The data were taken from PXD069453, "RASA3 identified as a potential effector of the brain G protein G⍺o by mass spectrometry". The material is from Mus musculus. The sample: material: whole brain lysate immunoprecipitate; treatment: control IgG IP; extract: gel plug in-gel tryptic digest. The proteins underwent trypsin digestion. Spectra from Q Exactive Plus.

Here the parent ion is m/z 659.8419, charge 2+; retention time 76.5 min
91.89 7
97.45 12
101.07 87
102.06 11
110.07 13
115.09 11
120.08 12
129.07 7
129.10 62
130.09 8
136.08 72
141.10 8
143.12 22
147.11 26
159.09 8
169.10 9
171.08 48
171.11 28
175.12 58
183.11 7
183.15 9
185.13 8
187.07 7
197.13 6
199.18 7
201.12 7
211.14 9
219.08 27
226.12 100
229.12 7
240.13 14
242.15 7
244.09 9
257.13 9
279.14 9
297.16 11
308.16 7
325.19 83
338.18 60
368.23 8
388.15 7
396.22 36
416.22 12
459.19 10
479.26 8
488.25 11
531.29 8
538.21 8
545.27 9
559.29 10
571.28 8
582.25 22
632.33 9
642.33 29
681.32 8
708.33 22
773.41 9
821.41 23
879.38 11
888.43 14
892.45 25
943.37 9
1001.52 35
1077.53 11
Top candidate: GLAGQALYEGPSR
Estimated confidence: confident, 99%
Modifications: none
Cleavages seen: 8 of 12
Species: Mus musculus
Precursor neutral mass: 1317.669 Da
Residues whose order the peaks leave open: G1-L2, G4-Q5, G10-S12
Annotated peaks:
101.07 imm(Q)
136.08 imm(Y)
175.12 y1
171.11 b2
892.45 y8
821.41 y7
143.12 a2
708.33 y6
416.22 y4
102.06 imm(E)
1077.53 y10
257.13 internal-AGQ
545.27 y5
242.15 b3